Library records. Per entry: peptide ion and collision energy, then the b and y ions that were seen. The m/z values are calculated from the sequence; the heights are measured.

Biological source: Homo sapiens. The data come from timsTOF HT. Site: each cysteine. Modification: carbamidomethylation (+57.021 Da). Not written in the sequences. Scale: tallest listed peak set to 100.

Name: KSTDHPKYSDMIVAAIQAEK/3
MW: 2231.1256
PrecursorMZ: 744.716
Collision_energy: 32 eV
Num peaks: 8
347.193 91 y3
569.268 100 b5
659.372 79 y6
702.335 91 b12 2+
730.409 44 y7
829.478 62 y8
832.440 91 y15 2+
942.562 64 y9

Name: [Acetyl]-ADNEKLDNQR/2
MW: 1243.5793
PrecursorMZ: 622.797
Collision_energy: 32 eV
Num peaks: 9
343.125 100 b3
417.220 59 y3
472.167 44 b4
532.247 32 y4
645.331 42 y5
713.346 24 b6
773.426 28 y6
828.373 22 b7
902.469 24 y7

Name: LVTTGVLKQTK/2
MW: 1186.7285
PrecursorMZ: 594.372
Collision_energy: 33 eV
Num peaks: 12
248.160 100 y2
376.219 18 y3
472.277 52 b5
504.314 39 y4
617.398 74 y5
684.429 35 b7
716.466 37 y6
773.488 19 y7
874.536 24 y8
940.583 22 b9
975.583 55 y9
1074.652 51 y10